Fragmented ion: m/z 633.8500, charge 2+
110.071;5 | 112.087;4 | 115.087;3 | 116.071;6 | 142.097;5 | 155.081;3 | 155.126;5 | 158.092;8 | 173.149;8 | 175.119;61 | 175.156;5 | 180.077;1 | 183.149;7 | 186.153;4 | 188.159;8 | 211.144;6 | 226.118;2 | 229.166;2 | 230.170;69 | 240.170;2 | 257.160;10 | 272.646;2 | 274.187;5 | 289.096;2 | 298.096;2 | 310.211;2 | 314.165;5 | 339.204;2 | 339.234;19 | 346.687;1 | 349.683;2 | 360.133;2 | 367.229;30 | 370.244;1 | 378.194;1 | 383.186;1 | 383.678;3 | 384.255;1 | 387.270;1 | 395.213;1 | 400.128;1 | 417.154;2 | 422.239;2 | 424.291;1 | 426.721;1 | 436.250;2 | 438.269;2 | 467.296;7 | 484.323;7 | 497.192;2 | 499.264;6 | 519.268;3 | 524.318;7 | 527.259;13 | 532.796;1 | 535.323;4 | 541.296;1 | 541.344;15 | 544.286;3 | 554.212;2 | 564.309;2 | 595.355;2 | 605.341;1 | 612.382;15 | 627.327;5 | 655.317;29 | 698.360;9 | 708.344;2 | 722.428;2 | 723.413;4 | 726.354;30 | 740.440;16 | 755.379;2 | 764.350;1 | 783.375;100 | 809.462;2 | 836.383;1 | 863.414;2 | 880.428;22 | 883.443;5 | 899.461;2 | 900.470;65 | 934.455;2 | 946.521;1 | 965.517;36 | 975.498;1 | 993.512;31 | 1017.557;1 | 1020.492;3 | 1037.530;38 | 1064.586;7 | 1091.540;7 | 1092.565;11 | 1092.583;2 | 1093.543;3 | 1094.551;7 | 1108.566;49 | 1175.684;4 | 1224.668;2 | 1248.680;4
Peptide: (tmt)-HC(cam)QAGPLVR, very strong
Chemical formula: C51[13C]4H92N17[15N]O14S
Monoisotopic mass: 1265.6866 Da
Backbone bonds with an ion: 8 of 8
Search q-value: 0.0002
Protein: Lipoyl synthase (lipA, P65285)
Taxon: Staphylococcus aureus
Neutral mass: 1265.685 Da
Annotation:
110.071,Imm-H
112.087,Imm-R-NH3
155.081,internal-GP
158.092,y(1)-NH3
175.119,y(1)
183.149,internal-PL-CO
211.144,internal-PL
226.118,internal-AGP
230.170,cleaved tag
257.160,y(2)-NH3
274.187,y(2)
289.096,internal-C(cam)Q
310.211,internal-PLV
339.204,internal-AGPL
339.234,a(1)
360.133,internal-C(cam)QA
367.229,b(1)
370.244,y(3)-NH3
383.186,b(5)-H2O(2+)
383.678,b(5)-NH3(2+)
387.270,y(3)
417.154,internal-C(cam)QAG
467.296,y(4)-NH3
484.323,y(4)
499.264,a(2)
524.318,y(5)-NH3
527.259,b(2)
541.344,y(5)
595.355,y(6)-NH3
612.382,y(6)
627.327,a(3)
655.317,b(3)
698.360,a(4)
708.344,b(4)-H2O
723.413,y(7)-NH3
726.354,b(4)
740.440,y(7)
755.379,a(5)
783.375,b(5)
880.428,b(6)
883.443,y(8)-NH3
900.470,y(8)
965.517,a(7)
975.498,b(7)-H2O
993.512,b(7)
1064.586,a(8)
1092.583,b(8)

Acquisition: Source organism: Staphylococcus aureus. Recorded for this sample: tmt mix: ticagrelor doses and temperatures (2D thermal proteome profiling). Enzyme: trypsin. Spectra from Q Exactive.